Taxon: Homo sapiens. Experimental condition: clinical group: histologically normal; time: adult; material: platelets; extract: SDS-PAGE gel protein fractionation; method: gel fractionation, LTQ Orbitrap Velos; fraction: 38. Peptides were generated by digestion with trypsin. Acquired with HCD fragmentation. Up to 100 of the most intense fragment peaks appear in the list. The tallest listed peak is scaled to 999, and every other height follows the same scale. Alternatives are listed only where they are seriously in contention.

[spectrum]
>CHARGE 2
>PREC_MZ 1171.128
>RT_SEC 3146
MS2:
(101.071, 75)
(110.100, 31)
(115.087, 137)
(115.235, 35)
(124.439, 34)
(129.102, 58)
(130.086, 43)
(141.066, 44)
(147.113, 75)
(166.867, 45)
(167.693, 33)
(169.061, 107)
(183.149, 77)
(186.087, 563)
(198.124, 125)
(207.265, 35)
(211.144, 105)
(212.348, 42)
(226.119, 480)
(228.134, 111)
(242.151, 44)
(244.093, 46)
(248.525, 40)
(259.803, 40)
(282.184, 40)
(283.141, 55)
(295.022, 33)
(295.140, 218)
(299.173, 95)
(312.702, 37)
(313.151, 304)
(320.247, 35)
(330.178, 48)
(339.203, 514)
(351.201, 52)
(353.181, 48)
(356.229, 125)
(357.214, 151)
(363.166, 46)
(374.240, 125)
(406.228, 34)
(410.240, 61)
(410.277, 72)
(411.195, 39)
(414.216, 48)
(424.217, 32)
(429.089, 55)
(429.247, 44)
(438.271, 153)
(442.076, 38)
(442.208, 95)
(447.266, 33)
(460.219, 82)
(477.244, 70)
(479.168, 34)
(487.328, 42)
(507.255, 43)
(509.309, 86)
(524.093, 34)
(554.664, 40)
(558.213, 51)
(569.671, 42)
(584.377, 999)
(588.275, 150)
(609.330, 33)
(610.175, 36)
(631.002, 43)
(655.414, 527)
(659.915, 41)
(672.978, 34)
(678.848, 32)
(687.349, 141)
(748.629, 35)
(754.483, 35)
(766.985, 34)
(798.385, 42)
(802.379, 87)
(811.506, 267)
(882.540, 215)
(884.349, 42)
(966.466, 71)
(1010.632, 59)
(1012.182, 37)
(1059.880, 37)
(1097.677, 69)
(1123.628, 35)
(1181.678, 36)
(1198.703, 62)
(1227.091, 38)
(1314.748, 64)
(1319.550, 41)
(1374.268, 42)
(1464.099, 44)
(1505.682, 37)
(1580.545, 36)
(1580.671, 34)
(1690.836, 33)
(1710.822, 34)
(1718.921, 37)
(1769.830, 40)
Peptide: [Carbamyl]-ANLPQSFQVDTSKAGVAPLQVK
Probability: 90%
Modified residues: carbamylation on the N-terminus; Molecular formula: C103H169N29O33; Protein match: Filamin-A (FLNA, P21333); Position in protein: 1465-1486; Taxon: Homo sapiens; Observed mass: 2340.241 Da
Assigned peaks: 147.113: y1 | 374.240: y3 | 487.328: y4 | 584.377: y5 | 655.414: y6 | 754.483: y7 | 811.506: y8 | 882.540: y9 | 1010.632: y10 | 1097.677: y11 | 1198.703: y12 | 129.102: y1-H2O | 130.086: y1-NH3 | 356.229: y3-H2O | 357.214: y3-NH3 | 1181.678: y12-NH3 | 228.134: internal AGV | 282.184: internal APL | 295.140: internal PQS-H2O | 299.173: internal AGVA | 313.151: internal PQS | 339.203: internal LPQ | 363.166: internal QSF | 410.240: internal APLQ | 438.271: internal PLQV | 460.219: internal PQSF | 588.275: internal PQSFQ | 687.349: internal PQSFQV | 101.071: immonium Q